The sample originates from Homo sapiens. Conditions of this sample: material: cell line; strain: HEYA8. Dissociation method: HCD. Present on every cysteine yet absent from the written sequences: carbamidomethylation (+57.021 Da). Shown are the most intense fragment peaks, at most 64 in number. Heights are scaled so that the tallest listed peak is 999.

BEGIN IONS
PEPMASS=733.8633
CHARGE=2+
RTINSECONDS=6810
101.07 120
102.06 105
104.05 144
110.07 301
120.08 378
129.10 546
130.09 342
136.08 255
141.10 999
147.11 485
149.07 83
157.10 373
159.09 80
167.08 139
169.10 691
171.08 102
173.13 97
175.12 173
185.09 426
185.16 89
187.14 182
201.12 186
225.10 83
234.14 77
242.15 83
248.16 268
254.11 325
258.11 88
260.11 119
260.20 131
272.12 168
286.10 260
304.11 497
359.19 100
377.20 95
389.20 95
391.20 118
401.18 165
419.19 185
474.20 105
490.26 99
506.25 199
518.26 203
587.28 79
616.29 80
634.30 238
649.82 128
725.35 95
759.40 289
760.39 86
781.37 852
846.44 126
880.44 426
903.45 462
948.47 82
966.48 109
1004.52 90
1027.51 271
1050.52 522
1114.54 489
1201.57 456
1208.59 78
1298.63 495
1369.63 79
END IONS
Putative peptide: PAPSSFVFQEETK, 99%
Theoretical neutral mass: 1465.7089 Da; Intensity explained: 64%; From protein: A-kinase anchor protein 12 (AKAP12, Q02952); Protein positions: 1222-1234; Protein's organism: Homo sapiens; Precursor neutral mass: 1465.712 Da
Assignments: 101.07 is imm Q | 102.06 is imm E | 120.08 is imm F | 129.10 is y_1-H2O | 130.09 is y_1-NH3 | 141.10 is a_2 | 147.11 is y_1 | 157.10 is internal-PS-CO | 167.08 is internal-PS-H2O | 169.10 is b_2 | 185.09 is internal-PS | 248.16 is y_2 | 254.11 is internal-PSS-H2O | 258.11 is internal-QE | 272.12 is internal-PSS | 359.19 is y_3-H2O | 377.20 is y_3 | 419.19 is internal-PSSF | 506.25 is y_4 | 518.26 is internal-PSSFV | 587.28 is b_6 | 616.29 is y_5-H2O | 634.30 is y_5 | 649.82 is y_11^2 | 725.35 is precursor-NH3^2 | 781.37 is y_6 | 880.44 is y_7 | 1027.51 is y_8 | 1114.54 is y_9 | 1201.57 is y_10 | 1298.63 is y_11